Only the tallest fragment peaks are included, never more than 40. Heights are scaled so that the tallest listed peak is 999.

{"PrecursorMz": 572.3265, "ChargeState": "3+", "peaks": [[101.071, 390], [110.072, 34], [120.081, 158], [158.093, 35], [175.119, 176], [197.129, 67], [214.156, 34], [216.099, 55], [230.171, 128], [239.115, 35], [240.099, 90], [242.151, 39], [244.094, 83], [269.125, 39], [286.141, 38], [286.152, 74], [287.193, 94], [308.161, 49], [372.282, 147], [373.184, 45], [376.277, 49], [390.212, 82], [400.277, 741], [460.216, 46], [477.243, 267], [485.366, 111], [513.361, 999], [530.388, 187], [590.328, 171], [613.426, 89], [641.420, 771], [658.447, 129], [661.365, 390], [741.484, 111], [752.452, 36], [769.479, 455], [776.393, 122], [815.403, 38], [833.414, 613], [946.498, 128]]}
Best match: [TMT6plex]-GLLQQIGDALSSQR [0.99]
Theoretical neutral mass: 1713.9576 Da
Mass error: +0.0 ppm
Matched intensity: 89%
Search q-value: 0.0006
Protein match: Alpha-1,3-mannosyl-glycoprotein 2-beta-N-acetylglucosaminyltransferase (MGAT1, P26572)
Residues: 70-83
Organism: Homo sapiens
Marked peaks: 175.119 is y1; 390.212 is y3; 477.243 is y4; 590.328 is y5; 661.365 is y6; 776.393 is y7; 833.414 is y8; 946.498 is y9; 287.193 is b1; 400.277 is b2; 513.361 is b3; 641.420 is b4; 769.479 is b5; 158.093 is y1-NH3; 286.152 is y2-NH3; 373.184 is y3-NH3; 460.216 is y4-NH3; 815.403 is y8-H2O; 752.452 is b5-NH3; 372.282 is a2; 485.366 is a3; 613.426 is a4; 741.484 is a5; 214.156 is internal LQ-CO; 216.099 is internal SQ; 242.151 is internal LQ; 244.094 is internal GDA; 286.141 is internal IGD; 101.071 is Imm-Q; 230.171 is whole tag

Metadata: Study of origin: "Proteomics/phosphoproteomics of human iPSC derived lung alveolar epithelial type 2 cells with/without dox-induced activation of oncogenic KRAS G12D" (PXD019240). Species sampled: Homo sapiens. Conditions of this sample: strain: iPSC line with NKX2-1 GFP and SFTPC tdTomato reporters; material: iPSC-derived alveolar epithelial type 2 cells; genotype: doxycycline-inducible KRAS G12D in AAVS1; extract: whole proteome; tmt mix: doxycycline vs vehicle. Digestion was done with trypsin. Spectra were acquired on Q Exactive HF-X. Fragment peaks have been charge-reduced to 1+ wherever their charge could be determined.